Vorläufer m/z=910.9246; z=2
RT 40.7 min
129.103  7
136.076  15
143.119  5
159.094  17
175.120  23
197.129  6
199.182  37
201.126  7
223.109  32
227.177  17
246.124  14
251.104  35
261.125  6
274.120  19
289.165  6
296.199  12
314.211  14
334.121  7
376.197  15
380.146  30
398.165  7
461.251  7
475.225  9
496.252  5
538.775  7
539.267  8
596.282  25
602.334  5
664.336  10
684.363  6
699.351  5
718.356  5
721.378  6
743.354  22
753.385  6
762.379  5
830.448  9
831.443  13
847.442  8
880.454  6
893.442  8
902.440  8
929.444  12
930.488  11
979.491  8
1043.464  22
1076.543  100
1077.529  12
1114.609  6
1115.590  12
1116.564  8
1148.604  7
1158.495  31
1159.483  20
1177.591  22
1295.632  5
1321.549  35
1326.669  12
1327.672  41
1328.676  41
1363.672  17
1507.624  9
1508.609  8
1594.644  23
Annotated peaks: 136.076: immonium Y, 159.094: immonium W, 175.120: y(1), 199.182: a(2), 227.177: b(2), 289.165: y(2), 296.199: b(3)-H2O, 314.211: b(3), 376.197: y(3), 539.267: y(4), 596.282: y(5), 743.354: y(6), 1043.464: y(8), 1158.495: y(9), 1321.549: y(10), 1507.624: y(11), 1594.644: y(12)
ID: LISWYDNE[+57.0215]FGYSNR
Reliability: 70%
Neutral mass: 1819.835 Da

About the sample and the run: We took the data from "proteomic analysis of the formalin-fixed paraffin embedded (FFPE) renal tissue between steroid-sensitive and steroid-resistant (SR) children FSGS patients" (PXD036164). Species: Homo sapiens. The digest was prepared with trypsin. Which instrument and fragmentation? Q Exactive HF and HCD.